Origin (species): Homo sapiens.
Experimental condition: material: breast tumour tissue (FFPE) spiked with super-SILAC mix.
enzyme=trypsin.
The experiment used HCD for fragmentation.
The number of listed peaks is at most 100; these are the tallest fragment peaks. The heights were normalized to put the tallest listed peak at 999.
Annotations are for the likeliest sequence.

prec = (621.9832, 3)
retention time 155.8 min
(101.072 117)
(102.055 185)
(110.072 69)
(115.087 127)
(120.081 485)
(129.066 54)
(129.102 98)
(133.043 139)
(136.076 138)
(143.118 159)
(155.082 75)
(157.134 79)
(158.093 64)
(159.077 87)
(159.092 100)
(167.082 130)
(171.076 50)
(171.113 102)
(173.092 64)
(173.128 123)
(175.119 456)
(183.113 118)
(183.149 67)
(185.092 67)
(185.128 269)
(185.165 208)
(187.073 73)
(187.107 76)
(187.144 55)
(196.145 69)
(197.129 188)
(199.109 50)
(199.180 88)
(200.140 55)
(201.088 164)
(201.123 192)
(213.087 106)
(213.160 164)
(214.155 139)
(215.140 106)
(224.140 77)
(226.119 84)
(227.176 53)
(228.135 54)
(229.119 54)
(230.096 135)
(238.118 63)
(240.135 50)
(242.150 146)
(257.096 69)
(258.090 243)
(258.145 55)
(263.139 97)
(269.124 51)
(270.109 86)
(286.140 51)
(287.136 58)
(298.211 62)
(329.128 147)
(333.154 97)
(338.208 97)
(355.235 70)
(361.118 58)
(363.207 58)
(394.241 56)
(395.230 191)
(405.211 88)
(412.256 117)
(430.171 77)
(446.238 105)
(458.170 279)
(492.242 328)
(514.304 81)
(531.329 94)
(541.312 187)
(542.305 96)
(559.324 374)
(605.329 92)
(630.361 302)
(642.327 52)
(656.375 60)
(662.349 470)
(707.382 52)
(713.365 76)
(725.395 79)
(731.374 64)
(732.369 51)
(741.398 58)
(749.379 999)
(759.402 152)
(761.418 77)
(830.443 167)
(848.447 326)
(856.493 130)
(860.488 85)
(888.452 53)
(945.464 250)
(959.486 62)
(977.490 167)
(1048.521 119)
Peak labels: 175.119 y1 +R, 405.211 y3 +TE, 492.242 y4 +S, 605.329 y5 +L, 662.349 y6 +G, 749.379 y7 +S, 848.447 y8 +V, 977.490 y9 +E, 1048.521 y10 +A, 242.150 b2 +QL, 355.235 b3 +L, 412.256 b4 +G, 559.324 b5 +F, 656.375 b6 +P, 158.093 y1-NH3, 287.136 y2-NH3, 731.374 y7-H2O, 830.443 y8-H2O, 959.486 y9-H2O, 224.140 b2-H2O, 338.208 b3-NH3, 394.241 b4-H2O, 395.230 b4-NH3, 541.312 b5-H2O, 101.072 a1, 214.155 a2, 531.329 a5, 143.118 int(LG-CO), 171.113 int(LG), 173.092 int(AE-CO), 173.128 int(LS-CO), 183.113 int(LS-H2O), 187.107 int(VS), 199.180 int(LL-CO), 201.088 int(AE), 201.123 int(LS), 227.176 int(LL), 229.119 int(EV), 230.096 int(PC[+57.0215]-CO), 240.135 int(SGL-H2O), 258.090 int(PC[+57.0215]), 258.145 int(SGL), 329.128 int(PC[+57.0215]A), 361.118 int(C[+57.0215]AE), 458.170 int(PC[+57.0215]AE), 102.055 E immonium, 120.081 F immonium, 133.043 C(cam) immonium
Top candidate: QLLGFPC[+57.0215]AEVSGLSTER
Estimated probability: 0.99
Chemical formula: C80H130N22O27S; Calculated mass: 1862.9196 Da; Intensity explained: 62%; Bond coverage: 14 of 16; Residues the ladder does not order: Q1-L2, T15-E16